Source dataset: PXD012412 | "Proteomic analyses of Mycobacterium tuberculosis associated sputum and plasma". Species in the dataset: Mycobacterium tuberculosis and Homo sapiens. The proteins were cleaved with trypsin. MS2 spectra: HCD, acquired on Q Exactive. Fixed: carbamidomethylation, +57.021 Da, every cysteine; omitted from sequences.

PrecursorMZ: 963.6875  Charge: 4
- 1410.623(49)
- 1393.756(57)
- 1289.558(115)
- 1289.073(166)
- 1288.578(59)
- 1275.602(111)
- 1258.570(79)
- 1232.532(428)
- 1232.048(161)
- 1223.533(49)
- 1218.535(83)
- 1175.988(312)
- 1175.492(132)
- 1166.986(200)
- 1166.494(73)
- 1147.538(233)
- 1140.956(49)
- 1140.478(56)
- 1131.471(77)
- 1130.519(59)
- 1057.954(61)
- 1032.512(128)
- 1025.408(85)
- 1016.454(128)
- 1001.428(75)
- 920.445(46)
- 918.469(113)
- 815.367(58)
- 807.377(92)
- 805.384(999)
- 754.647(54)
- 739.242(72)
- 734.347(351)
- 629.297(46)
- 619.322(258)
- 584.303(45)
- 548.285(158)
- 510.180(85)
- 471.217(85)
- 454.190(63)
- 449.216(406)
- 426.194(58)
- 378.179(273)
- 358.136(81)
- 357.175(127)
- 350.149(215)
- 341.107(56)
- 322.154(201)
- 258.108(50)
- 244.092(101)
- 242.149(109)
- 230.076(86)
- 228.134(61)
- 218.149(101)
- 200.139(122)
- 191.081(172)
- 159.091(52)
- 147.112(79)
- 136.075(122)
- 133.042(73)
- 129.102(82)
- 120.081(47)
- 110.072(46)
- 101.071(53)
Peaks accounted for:
* 147.112 = y1 +K
* 218.149 = y2 +A
* 378.179 = y3 +C
* 449.216 = y4 +A
* 548.285 = y5 +V
* 619.322 = y6 +A
* 734.347 = y7 +D
* 805.384 = y8 +A
* 918.469 = y9 +I
* 1032.512 = y10 +N
* 1147.538 = y11 +D
* 1275.602 = y12 +Q
* 350.149 = b2 +YW
* 510.180 = b3 +C
* 739.242 = b5 +ND
* 1025.408 = b8 +GKT
* 1175.492 = b21^2+
* 1288.578 = b23^2+ +LL
* 129.102 = y1-H2O
* 200.139 = y2-H2O
* 1130.519 = y11-NH3
* 1258.570 = y12-NH3
* 629.297 = y12-H2O^2+
* 1166.494 = b21-H2O^2+
* 1166.986 = b21-NH3^2+
* 322.154 = a2
* 228.134 = int. NI
* 230.076 = int. ND
* 242.149 = int. LQ
* 244.092 = int. QD
* 258.108 = int. ADA
* 357.175 = int. LQD
* 358.136 = int. QDN
* 471.217 = int. LQDN
* 101.071 = immonium Q
* 110.072 = immonium H
* 133.042 = immonium C(cam)
* 136.075 = immonium Y
* 159.091 = immonium W
* 1175.988 = b21^2+ M+1
* 1289.073 = b23^2+ M+1
First choice: YWCNDGKTPGAVNACHLSCSALLQDNIADAVACAK at M+1 (fairly confident, 85%)
Molecular formula: C161H252N48O54S4
Calculated monoisotopic mass: 3849.7331 Da
Source protein: Lysozyme C (LYZ, P61626)
Residues: 81-115
Order not fixed by the main ion series: Y1-W2, N4-D5, G6-T8, P9-A21